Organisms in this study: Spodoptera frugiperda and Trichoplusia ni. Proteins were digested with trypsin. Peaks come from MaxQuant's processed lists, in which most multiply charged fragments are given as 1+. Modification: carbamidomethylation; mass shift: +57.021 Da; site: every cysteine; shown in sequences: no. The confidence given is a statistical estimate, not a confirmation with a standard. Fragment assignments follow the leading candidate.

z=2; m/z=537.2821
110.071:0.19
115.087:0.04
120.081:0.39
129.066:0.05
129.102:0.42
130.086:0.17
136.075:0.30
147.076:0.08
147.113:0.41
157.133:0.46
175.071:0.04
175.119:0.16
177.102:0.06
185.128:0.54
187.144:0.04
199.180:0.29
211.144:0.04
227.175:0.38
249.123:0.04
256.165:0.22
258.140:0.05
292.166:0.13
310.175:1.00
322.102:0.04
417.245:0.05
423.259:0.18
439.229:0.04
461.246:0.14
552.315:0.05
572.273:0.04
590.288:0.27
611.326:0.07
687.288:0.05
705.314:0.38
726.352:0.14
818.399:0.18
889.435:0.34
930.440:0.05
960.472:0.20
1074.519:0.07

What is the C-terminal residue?
R = arginine.

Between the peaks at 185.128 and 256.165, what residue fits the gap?
That is a gap of 71.037, so it matches alanine (A) (residue mass 71.037).

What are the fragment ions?
a2+ = 157.133 | y1+ = 175.119 | b2+ = 185.128 | b3+ = 256.165 | y4+ = 461.246 | y5-H2O+ = 572.273 | y5+ = 590.288 | y6+ = 705.314 | y7+ = 818.399 | y8+ = 889.435 | y9+ = 960.472

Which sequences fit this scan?
IAALDEANTR (0.99)

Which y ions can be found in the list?
y1, y4, y5, y6, y7, y8 and y9.